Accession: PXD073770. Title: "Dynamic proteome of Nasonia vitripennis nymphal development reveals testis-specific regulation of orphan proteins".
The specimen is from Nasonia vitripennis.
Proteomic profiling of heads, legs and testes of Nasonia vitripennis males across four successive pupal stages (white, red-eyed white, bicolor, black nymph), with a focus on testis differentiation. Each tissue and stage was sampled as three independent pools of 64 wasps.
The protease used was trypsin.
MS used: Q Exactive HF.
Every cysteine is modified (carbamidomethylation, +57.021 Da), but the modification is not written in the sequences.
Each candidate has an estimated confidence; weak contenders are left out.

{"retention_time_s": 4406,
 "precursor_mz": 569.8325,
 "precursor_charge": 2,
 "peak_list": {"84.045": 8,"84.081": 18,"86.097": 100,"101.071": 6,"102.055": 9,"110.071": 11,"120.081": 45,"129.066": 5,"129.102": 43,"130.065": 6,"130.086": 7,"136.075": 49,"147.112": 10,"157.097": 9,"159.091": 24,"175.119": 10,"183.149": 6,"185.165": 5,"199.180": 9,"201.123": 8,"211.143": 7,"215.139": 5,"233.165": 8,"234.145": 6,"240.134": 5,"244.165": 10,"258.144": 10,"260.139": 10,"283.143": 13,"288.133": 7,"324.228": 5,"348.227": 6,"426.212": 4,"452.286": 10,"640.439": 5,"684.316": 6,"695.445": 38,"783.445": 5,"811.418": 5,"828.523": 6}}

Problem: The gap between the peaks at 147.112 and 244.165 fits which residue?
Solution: Difference 97.053, in line with proline (P) (residue mass 97.053).

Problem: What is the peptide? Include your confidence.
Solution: GVTWPLLQPK
Match confidence: confident

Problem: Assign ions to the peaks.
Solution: [(86.097, "immonium L/I"), (129.102, "a2"), (695.445, "y6"), (159.091, "immonium W"), (84.081, "immonium K-NH3"), (147.112, "y1"), (452.286, "internal PLLQ"), (258.144, "b3"), (260.139, "internal TW-CO"), (244.165, "y2"), (157.097, "b2"), (201.123, "internal VT"), (84.045, "immonium Q-NH3"), (130.086, "y1-NH3"), (288.133, "internal TW"), (211.143, "internal PL"), (183.149, "internal PL-CO"), (101.071, "immonium Q"), (348.227, "y6 2+"), (324.228, "internal PLL"), (240.134, "b3-H2O"), (426.212, "b4-H2O")]